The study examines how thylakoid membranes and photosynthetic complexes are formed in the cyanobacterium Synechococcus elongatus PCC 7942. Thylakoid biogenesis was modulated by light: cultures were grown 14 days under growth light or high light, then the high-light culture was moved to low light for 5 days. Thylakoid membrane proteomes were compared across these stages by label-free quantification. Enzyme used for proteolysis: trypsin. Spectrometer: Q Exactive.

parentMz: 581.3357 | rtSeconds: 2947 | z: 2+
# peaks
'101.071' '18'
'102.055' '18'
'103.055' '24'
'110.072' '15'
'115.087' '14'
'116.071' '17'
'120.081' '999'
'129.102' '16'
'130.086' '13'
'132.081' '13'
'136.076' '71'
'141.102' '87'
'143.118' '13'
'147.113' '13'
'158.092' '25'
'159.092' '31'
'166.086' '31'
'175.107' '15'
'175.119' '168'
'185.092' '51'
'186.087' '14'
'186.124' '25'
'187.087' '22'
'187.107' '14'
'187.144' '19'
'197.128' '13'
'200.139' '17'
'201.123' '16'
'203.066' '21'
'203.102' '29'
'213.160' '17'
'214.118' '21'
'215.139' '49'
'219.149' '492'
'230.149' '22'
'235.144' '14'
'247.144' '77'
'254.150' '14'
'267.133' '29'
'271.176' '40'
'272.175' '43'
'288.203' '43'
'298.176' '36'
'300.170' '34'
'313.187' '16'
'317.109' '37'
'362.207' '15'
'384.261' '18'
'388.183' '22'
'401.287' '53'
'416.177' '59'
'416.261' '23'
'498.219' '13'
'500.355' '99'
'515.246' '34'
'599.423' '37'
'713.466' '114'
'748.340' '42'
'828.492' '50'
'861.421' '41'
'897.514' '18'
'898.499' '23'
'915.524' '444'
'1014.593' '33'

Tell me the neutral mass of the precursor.
First m/z − 1.00728, then × 2: 1160.657 Da.

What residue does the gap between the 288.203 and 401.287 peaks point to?
Here the gap is 113.084, a match for leucine or isoleucine (L/I) with its residue mass of 113.084.

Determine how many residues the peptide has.
The peptide is 10 residues long.

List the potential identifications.
FVSDNVVILR
Posterior probability: 0.99
Lower-ranked matches: none

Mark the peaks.
F immonium at 120.081; y1-NH3 at 158.092; y1 at 175.119; internal-NV-CO at 186.124; internal-VS at 187.107; internal-SD at 203.066; internal-VI at 213.160; internal-NV at 214.118; a2 at 219.149; b2 at 247.144; y2-NH3 at 271.176; y2 at 288.203; internal-NVV at 313.187; internal-SDN at 317.109; y3-NH3 at 384.261; y3 at 401.287; internal-VSDN at 416.177; y4 at 500.355; y5 at 599.423; y6 at 713.466; y7 at 828.492; y8-H2O at 897.514; y8-NH3 at 898.499; y8 at 915.524; y9 at 1014.593